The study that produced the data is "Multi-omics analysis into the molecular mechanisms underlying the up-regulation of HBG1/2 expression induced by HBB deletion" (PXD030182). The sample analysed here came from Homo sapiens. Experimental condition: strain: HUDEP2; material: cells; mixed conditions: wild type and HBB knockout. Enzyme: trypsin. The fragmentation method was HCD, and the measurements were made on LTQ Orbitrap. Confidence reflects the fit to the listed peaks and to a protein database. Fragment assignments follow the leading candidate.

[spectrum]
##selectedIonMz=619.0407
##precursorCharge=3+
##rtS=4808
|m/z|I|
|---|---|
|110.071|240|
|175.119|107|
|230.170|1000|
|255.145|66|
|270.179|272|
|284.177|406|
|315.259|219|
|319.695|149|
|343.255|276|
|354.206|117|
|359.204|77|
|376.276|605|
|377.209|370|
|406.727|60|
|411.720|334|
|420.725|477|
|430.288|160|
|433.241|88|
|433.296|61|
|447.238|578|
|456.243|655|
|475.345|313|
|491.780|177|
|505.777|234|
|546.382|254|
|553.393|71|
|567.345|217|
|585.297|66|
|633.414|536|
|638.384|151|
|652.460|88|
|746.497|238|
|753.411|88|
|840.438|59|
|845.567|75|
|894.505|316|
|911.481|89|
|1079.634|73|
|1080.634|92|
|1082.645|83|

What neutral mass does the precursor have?
Mass (neutral) 1854.100 Da, computed as (m/z − 1.00728) × 3.

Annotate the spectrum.
376.276 y1 +K(tmt); 475.345 y2 +V; 546.382 y3 +A; 633.414 y4 +S; 746.497 y5 +L; 845.567 y6 +V; 343.255 b1 +(tmt)-L; 430.288 b2 +S; 567.345 b3 +H; 284.177 b3^2; 638.384 b4 +A; 319.695 b4^2; 753.411 b5 +N(deam); 377.209 b5^2; 840.438 b6 +S; 420.725 b6^2; 911.481 b7 +A; 456.243 b7^2; 505.777 b8^2 +V; 411.720 b6-H2O^2; 447.238 b7-H2O^2; 315.259 a1; 270.179 int(AVV); 110.071 immonium H; 230.170 cleaved tag

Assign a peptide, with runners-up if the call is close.
(tmt)-LSHAN(deam)SAVVLSAVK(tmt) (very high, 99%)

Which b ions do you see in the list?
b1, b2, b3, b4, b5, b6, b7 and b8.

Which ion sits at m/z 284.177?
That's b3^2 at m/z 284.177, in other words the first 3 residues (LSH), charge 2+.

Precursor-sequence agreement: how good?
Error in ppm: +1.2 (calculated m/z 619.0400).